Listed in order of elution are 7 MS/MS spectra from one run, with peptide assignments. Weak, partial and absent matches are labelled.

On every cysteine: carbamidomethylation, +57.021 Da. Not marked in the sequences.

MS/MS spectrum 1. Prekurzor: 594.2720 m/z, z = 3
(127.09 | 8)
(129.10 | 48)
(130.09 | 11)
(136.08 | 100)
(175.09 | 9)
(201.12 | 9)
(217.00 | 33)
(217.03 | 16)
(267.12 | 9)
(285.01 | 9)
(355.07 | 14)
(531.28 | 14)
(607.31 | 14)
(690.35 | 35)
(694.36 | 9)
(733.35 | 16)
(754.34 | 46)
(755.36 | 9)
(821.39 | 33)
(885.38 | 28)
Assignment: AMKETTAYMM[+15.9949]TDMLK
Est. probability: 70%
Also possible: AMKETTAYM[+15.9949]MTDMLK 10%; AMKETTAYMMTDM[+15.9949]LK 10%
Too few site-determining ions to place the modification firmly.
Labelled peaks for the leading candidate: [(129.10, "y1-H2O+"), (130.09, "y1-NH3+"), (136.08, "Imm-Y"), (175.09, "a2+"), (607.31, "y5+"), (690.35, "y6-CH4SO+"), (733.35, "b7+"), (754.34, "y6+"), (821.39, "y7-CH4SO+"), (885.38, "y7+")]

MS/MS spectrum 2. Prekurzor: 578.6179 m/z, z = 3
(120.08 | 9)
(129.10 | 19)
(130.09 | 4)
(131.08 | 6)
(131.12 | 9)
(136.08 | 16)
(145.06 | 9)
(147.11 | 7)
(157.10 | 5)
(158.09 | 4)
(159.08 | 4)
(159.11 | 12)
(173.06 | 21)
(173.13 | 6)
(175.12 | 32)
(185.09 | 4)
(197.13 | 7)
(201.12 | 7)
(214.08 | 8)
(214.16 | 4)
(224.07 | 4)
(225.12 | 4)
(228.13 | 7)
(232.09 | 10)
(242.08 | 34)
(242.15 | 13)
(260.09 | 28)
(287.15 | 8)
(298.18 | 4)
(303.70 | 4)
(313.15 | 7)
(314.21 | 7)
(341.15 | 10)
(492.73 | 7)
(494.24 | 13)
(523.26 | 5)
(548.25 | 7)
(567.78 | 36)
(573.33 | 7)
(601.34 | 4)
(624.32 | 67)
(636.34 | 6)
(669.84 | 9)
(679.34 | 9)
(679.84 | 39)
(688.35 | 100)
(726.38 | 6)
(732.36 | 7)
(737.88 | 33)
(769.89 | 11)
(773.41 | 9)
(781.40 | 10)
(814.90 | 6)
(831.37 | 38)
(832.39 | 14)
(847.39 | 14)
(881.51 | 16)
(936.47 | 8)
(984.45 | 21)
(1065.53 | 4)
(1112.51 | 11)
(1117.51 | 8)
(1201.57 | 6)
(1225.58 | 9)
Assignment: DGSVQLFRPNMNAER
Est. probability: 99%
Also possible: -
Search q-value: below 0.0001
Labelled peaks: [(120.08, "Imm-F"), (145.06, "a2+"), (158.09, "y1-NH3+"), (173.06, "b2+"), (175.12, "y1+"), (214.16, "int QL-CO"), (228.13, "int VQ"), (232.09, "a3+"), (242.08, "b3-H2O+"), (242.15, "int QL"), (260.09, "b3+"), (341.15, "b4-H2O+"), (494.24, "y8++"), (567.78, "y9++"), (624.32, "y10++"), (679.34, "y11-H2O++"), (679.84, "y11-NH3++"), (688.35, "y11++"), (737.88, "y12++"), (781.40, "y13++"), (831.37, "y7+")]

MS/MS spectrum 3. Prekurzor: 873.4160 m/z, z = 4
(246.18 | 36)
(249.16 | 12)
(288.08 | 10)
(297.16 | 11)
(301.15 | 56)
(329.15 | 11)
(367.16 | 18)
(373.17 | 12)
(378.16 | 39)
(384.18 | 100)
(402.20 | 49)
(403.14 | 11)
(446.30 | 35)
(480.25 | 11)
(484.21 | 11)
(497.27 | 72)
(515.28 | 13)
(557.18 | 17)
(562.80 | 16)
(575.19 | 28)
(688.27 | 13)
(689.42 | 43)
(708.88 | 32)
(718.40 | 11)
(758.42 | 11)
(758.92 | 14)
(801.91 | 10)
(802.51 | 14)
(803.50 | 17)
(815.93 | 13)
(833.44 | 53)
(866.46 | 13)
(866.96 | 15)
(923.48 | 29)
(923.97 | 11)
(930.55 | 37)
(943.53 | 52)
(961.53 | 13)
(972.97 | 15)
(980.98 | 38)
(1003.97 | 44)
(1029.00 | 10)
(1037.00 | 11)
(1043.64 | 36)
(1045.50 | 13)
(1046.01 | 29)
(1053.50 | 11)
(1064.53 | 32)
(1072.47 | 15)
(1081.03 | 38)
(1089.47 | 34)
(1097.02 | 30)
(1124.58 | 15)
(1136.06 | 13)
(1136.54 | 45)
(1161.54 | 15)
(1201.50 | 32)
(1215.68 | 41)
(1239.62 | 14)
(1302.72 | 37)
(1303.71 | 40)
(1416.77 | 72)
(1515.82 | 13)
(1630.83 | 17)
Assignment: SNVTISAEDDGIQAEDNTDVNSGDIQIKDSIVK
Est. probability: 90%
Also possible: -
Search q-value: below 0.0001
Labelled peaks: [(246.18, "y2+"), (288.08, "int DDG"), (301.15, "b3+"), (329.15, "int QAE"), (373.17, "int SGDI"), (384.18, "b4-H2O+"), (402.20, "b4+"), (403.14, "int SAED"), (446.30, "y4+"), (497.27, "b5-H2O+"), (515.28, "b5+"), (689.42, "y6+"), (708.88, "y13++"), (758.42, "y14++"), (758.92, "y14++ M+1"), (802.51, "y7+"), (815.93, "y15++"), (866.46, "y16++"), (866.96, "y16++ M+1"), (923.48, "y17++"), (930.55, "y8+"), (980.98, "y18++"), (1037.00, "y19-NH3++"), (1043.64, "y9+"), (1045.50, "y19++"), (1046.01, "y19++ M+1"), (1081.03, "y20++"), (1089.47, "b11+"), (1136.06, "y21-H2O++"), (1136.54, "y21-NH3++"), (1215.68, "y11+"), (1302.72, "y12+"), (1303.71, "y12+ M+1"), (1416.77, "y13+"), (1515.82, "y14+"), (1630.83, "y15+")]
Looks chimeric with: VDYIAANKIEYVDYKDTELLSR (3+), giving b3+ 378.16, y6+ 718.40, y7+ 833.44, y8+ 961.53, y10+ 1239.62

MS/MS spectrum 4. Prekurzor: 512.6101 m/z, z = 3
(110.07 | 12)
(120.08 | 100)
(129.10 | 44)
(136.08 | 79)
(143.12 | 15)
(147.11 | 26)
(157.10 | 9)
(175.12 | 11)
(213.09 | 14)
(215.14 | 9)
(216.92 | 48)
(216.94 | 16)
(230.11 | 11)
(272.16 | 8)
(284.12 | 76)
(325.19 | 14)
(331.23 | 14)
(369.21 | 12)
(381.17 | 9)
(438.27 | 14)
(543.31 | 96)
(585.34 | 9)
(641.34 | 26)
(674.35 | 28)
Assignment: QTLLFSATMPDAIK
Est. probability: 90%
Also possible: -
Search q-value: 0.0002
Labelled peaks: [(120.08, "Imm-F"), (129.10, "y1-H2O+"), (147.11, "y1+"), (213.09, "b2-NH3+"), (215.14, "int TL"), (230.11, "b2+"), (272.16, "y5++"), (284.12, "int PDA"), (325.19, "b3-H2O+"), (331.23, "y3+"), (438.27, "b4-H2O+"), (543.31, "y5+"), (585.34, "b5-H2O+"), (674.35, "y6+")]

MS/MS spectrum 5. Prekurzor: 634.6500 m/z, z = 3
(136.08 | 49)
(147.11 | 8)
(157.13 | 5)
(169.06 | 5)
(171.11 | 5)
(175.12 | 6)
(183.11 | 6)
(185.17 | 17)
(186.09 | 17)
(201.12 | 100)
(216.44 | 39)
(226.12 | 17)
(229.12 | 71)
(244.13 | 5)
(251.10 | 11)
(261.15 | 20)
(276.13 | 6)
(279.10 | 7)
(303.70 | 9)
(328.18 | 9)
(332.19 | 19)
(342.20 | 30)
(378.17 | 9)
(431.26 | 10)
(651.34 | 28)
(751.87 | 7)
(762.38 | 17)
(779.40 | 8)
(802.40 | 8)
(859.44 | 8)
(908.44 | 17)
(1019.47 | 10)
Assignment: DLLVDYFQEQGYVANK
Est. probability: 99%
Also possible: -
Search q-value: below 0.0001
Labelled peaks: [(136.08, "Imm-Y"), (147.11, "y1+"), (171.11, "int VA"), (186.09, "int QG"), (201.12, "a2+"), (229.12, "b2+"), (244.13, "y2-NH3+"), (251.10, "int DY-CO"), (261.15, "y2+"), (276.13, "int FQ"), (279.10, "int DY"), (328.18, "int LVD"), (332.19, "y3+"), (342.20, "b3+"), (378.17, "int VDY"), (431.26, "y4+"), (651.34, "y6+"), (762.38, "y7-NH3+"), (779.40, "y7+"), (908.44, "y8+"), (1019.47, "y9-NH3+")]

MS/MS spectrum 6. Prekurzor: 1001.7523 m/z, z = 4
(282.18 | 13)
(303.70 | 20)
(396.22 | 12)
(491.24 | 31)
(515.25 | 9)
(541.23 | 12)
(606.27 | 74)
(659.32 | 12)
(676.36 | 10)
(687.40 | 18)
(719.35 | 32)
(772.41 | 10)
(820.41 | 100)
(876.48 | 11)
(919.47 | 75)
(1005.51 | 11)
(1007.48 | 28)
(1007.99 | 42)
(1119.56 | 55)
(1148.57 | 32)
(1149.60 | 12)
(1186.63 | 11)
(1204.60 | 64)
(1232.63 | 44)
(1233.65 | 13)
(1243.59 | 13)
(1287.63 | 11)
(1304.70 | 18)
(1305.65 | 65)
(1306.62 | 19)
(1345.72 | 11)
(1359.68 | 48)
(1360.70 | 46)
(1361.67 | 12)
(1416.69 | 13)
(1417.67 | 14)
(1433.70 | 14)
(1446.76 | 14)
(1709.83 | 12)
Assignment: FSGGTYGLVVGHIAPEAQDGGPIAYLQTGDIVTIDQDTK
Est. probability: 90%
Also possible: -
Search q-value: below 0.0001
Labelled peaks: [(282.18, "int IAP"), (491.24, "y4+"), (606.27, "y5+"), (719.35, "y6+"), (820.41, "y7+"), (919.47, "y8+"), (1007.48, "b21++"), (1007.99, "b21++ M+1"), (1204.60, "y11+"), (1287.63, "y12-H2O+"), (1305.65, "y12+"), (1359.68, "b14+"), (1416.69, "y13-NH3+"), (1433.70, "y13+"), (1709.83, "y15+")]

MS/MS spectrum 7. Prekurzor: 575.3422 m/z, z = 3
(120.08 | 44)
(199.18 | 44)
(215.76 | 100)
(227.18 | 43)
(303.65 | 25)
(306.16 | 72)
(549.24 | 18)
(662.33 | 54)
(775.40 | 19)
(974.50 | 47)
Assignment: LLLLSPIAQIIQDMR
Est. probability: 90%
Also possible: -
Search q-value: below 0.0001
Labelled peaks: [(199.18, "a2+"), (227.18, "b2+"), (306.16, "y2+"), (549.24, "y4+"), (662.33, "y5+"), (974.50, "y8+")]

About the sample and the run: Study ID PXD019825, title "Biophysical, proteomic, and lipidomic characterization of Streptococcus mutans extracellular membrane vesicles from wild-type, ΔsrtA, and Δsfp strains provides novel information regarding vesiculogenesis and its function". The sample analysed here came from Streptococcus mutans serotype C. Experimental condition: material: cytoplasmic membrane; medium: Terleckyj defined medium; genotype: srtA deletion. Protease for the digest: trypsin. Acquisition was done on Q Exactive HF.